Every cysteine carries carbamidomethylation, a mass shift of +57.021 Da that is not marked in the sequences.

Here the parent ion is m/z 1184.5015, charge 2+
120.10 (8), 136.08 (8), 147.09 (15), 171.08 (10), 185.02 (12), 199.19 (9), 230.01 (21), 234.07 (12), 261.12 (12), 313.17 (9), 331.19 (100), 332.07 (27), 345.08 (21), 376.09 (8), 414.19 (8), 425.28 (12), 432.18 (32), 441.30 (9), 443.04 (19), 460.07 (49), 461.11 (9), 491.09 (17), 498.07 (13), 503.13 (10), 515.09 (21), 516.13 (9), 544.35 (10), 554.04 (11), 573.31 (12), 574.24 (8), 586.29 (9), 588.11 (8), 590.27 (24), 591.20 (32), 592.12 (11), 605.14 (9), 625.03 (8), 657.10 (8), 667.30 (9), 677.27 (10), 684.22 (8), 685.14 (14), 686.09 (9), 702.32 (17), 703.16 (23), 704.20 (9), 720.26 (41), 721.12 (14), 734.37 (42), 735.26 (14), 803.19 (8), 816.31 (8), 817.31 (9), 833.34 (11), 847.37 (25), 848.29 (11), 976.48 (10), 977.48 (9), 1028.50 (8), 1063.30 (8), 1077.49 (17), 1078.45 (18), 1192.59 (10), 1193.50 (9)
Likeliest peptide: DNDDMEIDDLDTELGSSATPSK
ID confidence: very strong
Alternative assignments: nothing close
Modified residues: none
Calculated mass: 2366.9908 Da
Error: -1.0 ppm
Explained intensity: 63%
Organism: Saccharomyces cerevisiae
Peak labels:
147.09 y1
234.07 y2
331.19 y3
432.18 y4
503.13 y5
590.27 y6
677.27 y7
734.37 y8
847.37 y9
976.48 y10
1077.49 y11
1192.59 y12
230.01 b2
345.08 b3
460.07 b4
591.20 b5
720.26 b6
833.34 b7
1063.30 b9
313.17 y3-H2O
414.19 y4-H2O
443.04 b4-NH3
703.16 b6-NH3
816.31 b7-NH3
461.11 b4 isotope
592.12 b5 isotope
704.20 b6-NH3 isotope
721.12 b6 isotope
735.26 y8 isotope
848.29 y9 isotope
1193.50 y12 isotope

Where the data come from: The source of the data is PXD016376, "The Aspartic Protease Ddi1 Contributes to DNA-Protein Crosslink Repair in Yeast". Sample from Saccharomyces cerevisiae. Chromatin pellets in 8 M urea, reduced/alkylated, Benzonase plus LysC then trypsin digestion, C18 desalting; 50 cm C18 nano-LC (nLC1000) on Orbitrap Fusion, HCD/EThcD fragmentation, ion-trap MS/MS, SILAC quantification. Experimental condition: material: chromatin fraction. The enzyme used for digestion was trypsin. For these measurements the instrument was Orbitrap Fusion and fragmentation was done by HCD. Fragment tolerance: 0.5 m/z.